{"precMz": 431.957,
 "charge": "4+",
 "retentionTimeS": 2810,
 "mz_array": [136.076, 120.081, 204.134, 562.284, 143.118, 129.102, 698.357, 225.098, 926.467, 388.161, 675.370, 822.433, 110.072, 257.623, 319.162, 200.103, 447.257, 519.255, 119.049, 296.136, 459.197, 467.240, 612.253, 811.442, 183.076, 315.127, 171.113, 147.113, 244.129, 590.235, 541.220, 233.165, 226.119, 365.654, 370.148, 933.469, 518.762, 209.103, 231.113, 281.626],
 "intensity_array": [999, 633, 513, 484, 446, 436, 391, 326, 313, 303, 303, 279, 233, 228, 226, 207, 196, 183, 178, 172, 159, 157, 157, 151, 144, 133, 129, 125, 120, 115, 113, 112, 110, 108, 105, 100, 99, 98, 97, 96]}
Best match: YSHAMNAQFLDKDGK [high]
Intensity explained: 66%; Bond coverage: 10 of 14; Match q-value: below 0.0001; Protein: Proline--tRNA ligase (proS, A0AAI8MNU5); Residues: 441-455; Stretches of unproven order: Y1-H3, N6-Q8
Fragment annotation: 136.076 is Y immonium, 120.081 is F immonium, 204.134 is y2, 562.284 is y5, 129.102 is y1-H2O, 225.098 is int. SH, 388.161 is b3, 675.370 is y6, 822.433 is y7, 110.072 is H immonium, 319.162 is y3, 200.103 is int. AQ, 447.257 is y4, 296.136 is int. SHA, 459.197 is b4, 467.240 is y8-NH3^2, 147.113 is y1, 244.129 is int. DK, 590.235 is b5, 370.148 is b3-H2O, 933.469 is y8-NH3, 209.103 is int. HA

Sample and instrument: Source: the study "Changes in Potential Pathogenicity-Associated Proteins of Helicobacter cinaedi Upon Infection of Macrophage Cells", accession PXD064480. Derived from Helicobacter cinaedi CCUG 18818 = ATCC BAA-847. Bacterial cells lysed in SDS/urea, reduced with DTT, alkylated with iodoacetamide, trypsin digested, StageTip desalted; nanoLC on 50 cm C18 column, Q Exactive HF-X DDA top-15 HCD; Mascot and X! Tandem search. The sample: strain: ATCC BAA-847. Enzymatic digestion was performed using trypsin.